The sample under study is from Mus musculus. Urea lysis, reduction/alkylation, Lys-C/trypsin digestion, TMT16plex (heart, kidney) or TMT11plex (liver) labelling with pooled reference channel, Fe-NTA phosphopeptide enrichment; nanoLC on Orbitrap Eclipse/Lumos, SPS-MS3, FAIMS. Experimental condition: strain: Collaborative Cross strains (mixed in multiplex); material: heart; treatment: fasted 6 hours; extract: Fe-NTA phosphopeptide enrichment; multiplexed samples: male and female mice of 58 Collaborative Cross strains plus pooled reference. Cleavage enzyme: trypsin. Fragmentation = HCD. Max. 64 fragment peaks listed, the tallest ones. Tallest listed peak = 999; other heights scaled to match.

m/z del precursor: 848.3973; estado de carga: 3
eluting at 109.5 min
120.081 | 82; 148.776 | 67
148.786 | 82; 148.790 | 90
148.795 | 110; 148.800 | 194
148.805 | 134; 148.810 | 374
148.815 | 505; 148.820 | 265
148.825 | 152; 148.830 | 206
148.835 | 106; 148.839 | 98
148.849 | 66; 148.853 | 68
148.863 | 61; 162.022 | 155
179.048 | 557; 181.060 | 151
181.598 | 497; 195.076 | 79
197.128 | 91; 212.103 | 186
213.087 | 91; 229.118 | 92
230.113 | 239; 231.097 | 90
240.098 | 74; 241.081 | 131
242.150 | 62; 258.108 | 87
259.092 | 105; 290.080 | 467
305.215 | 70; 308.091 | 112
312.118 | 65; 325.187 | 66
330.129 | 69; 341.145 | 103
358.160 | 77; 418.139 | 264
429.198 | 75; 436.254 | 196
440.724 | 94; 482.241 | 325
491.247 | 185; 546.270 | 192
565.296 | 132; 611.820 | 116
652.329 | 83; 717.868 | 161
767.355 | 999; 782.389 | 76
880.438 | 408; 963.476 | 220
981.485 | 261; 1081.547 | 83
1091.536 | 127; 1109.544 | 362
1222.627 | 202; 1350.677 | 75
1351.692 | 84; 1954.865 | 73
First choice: (tmtpro)-MESDLTQLQTEVEEAVQEC(cam)
Estimated confidence: 99%
Lower-ranked matches: none
Modified residues: a TMTpro tag on the N-terminus and carbamidomethylation on C19; Molecular formula: C98[13C]7H172N24[15N]2O42S2; Calculated mass: 2542.1739 Da; Backbone bonds with an ion: 11 of 18; Protein match: Myosin-6 (Myh6, Q02566); Position in protein: 1732-1750; Organism: Mus musculus; Neutral mass: 2542.170 Da; Peptide ends: one end was not made by the enzyme
Matched peaks: 179.048 (y1); 290.080 (y2-18); 305.215 (cleaved tag); 308.091 (y2); 312.118 (int. EEA-18); 330.129 (int. EEA); 358.160 (int. EVE); 418.139 (y3-18); 429.198 (int. VEEA); 436.254 (b1); 565.296 (b2); 652.329 (b3); 767.355 (b4); 880.438 (b5); 963.476 (b6-18); 981.485 (b6); 1081.547 (a7); 1091.536 (b7-18); 1109.544 (b7); 1222.627 (b8); 1350.677 (b9); 1351.692 (b9 M+1)